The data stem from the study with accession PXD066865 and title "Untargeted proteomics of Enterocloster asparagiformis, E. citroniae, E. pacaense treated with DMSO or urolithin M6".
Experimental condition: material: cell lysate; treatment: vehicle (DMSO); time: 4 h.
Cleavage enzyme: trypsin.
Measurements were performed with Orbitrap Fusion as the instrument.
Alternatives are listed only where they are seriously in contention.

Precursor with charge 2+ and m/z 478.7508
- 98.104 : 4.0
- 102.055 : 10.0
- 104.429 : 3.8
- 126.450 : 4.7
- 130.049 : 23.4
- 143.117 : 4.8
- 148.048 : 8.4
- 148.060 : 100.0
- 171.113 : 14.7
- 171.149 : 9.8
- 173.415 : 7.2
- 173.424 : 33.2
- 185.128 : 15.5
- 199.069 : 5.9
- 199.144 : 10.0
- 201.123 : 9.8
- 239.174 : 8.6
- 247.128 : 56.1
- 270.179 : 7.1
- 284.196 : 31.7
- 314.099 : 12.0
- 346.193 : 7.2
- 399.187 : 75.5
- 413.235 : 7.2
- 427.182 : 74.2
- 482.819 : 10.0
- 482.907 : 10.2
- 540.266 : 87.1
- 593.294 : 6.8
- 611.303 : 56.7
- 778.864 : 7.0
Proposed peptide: (-17.03)-QSDILAVVE 0.99
Explained intensity: 84%; Bond coverage: 7 of 8; Neutral mass: 955.487 Da
Peak annotations: 102.055 imm E, 130.049 y(1)-H2O, 143.117 AV-CO internal, 148.060 y(1), 171.113 AV internal, 171.149 VV-CO internal, 185.128 LA internal, 199.069 b(2), 199.144 VV internal, 247.128 y(2), 270.179 AVV internal, 284.196 LAV internal, 314.099 b(3), 346.193 y(3), 399.187 a(4), 427.182 b(4), 540.266 b(5), 593.294 b(6)-H2O, 611.303 b(6)